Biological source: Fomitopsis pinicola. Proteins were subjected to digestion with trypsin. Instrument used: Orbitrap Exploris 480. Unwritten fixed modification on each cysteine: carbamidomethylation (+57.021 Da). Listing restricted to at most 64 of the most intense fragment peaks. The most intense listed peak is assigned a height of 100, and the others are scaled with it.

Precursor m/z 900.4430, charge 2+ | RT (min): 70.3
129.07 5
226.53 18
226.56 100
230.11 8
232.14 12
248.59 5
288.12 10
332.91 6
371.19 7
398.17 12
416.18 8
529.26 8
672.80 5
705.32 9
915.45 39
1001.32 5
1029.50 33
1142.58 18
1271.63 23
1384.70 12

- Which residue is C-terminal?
  Arginine (R)

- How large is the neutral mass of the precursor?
  It comes to 1798.871 Da, via (m/z − 1.00728) × 2.

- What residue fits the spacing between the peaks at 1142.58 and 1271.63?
  Peak-to-peak difference 129.05; matches glutamate (E), residue mass 129.04.

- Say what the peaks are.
  915.45  y9
1029.50  y10
1271.63  y12
1142.58  y11
232.14  y2
398.17  b4-H2O
1384.70  y13
288.12  b3
705.32  y7
230.11  int(TQ)
416.18  b4
529.26  b5
371.19  int(QIE)

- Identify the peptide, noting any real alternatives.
  DATQIEINPLGETADGR 99%

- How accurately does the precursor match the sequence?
  Referenced to the computed m/z of 900.4421, the error is +1.0 ppm.